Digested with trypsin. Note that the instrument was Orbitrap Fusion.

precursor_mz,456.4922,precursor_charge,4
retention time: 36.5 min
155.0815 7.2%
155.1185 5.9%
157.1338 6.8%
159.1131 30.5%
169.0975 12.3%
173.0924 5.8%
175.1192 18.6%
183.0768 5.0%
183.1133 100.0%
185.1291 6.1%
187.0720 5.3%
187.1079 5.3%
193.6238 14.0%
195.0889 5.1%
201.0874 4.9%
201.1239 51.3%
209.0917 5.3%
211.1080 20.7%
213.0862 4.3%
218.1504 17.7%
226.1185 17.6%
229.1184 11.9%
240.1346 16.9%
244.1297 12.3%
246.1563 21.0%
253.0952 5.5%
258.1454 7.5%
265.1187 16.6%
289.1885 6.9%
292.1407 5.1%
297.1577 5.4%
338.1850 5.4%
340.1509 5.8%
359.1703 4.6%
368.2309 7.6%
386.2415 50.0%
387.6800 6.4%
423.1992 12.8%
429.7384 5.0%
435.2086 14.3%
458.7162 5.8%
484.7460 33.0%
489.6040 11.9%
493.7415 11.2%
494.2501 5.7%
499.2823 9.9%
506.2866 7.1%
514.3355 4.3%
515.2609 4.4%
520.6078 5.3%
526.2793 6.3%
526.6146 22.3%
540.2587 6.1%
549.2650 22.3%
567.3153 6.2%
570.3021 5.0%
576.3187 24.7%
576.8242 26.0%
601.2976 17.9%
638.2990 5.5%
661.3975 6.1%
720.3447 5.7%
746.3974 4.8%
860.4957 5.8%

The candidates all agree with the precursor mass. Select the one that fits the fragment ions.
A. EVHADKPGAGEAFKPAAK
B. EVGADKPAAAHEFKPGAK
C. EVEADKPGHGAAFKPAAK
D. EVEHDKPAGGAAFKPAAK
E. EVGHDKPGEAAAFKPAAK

The peptide is EVEADKPGHGAAFKPAAK (C). Compare the matched b and y ions: 7 for A, 3 for B, 10 for C, 8 for D and 8 for E.

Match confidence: 99%
Peak annotations: 193.6238 (y4 2+); 201.1239 (a2); 211.1080 (b2-H2O); 218.1504 (y2); 229.1184 (b2); 240.1346 (int PAA); 289.1885 (y3); 292.1407 (int PGH); 340.1509 (b3-H2O); 368.2309 (y4-H2O); 386.2415 (y4); 499.2823 (y10 2+); 514.3355 (y5); 576.3187 (y12 2+); 576.8242 (y12 2+ isotope); 661.3975 (y6); 860.4957 (y9)